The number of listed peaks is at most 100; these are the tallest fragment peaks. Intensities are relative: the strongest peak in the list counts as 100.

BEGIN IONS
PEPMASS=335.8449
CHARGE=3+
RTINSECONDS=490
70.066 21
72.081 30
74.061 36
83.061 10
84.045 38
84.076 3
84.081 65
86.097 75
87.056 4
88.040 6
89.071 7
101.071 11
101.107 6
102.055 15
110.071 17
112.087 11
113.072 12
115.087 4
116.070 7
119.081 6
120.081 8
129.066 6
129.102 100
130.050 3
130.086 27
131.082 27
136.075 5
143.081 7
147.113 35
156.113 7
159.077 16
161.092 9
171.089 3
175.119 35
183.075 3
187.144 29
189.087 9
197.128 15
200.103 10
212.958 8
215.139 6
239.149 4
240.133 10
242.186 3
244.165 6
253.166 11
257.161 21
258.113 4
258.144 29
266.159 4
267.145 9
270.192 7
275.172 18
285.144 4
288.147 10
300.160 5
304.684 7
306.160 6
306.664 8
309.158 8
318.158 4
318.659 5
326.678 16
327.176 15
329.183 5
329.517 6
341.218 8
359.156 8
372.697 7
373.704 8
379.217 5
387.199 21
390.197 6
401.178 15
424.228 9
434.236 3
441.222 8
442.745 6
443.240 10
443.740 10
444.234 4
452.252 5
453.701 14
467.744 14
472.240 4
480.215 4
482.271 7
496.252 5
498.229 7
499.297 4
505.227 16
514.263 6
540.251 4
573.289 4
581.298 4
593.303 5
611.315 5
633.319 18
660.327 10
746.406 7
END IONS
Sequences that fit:
1. ASTLKDDQK (near certain)
Modified residues: none
Calculated monoisotopic mass: 1004.5138 Da
Precursor mass error: -1.0 ppm
Cleavages seen: 8 of 8
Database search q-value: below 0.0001
Protein: Trafficking protein particle complex subunit 11 (TRAPPC11, A6QLC7)
Position in protein: 523-531
Species: Bos taurus
Observed mass: 1004.513 Da
Order taken from the database: none
Assignments: {"129.102": "y1-H2O+", "86.097": "immonium L/I", "84.081": "immonium K-NH3", "84.045": "immonium Q-NH3", "74.061": "y1++", "147.113": "y1+", "258.144": "y2-NH3+", "130.086": "y1-NH3+", "131.082": "a2+", "257.161": "y2-H2O+", "633.319": "y5+", "275.172": "y2+", "505.227": "y4+", "159.077": "b2+", "467.744": "y8++", "101.071": "immonium Q", "424.228": "y7++", "359.156": "int. KDD", "373.704": "y6++", "746.406": "y6+", "390.197": "y3+", "88.040": "immonium D", "101.107": "immonium K", "300.160": "b6-NH3++", "472.240": "int. LKDD"}

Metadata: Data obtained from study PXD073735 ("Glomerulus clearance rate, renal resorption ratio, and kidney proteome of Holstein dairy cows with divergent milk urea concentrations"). Species: Bos taurus. Conditions of this sample: strain: German Holstein; material: kidney cortex and medulla; medium: total mixed ration, 15% crude protein. Proteins were proteolysed with trypsin. The peptides were measured on Q Exactive HF.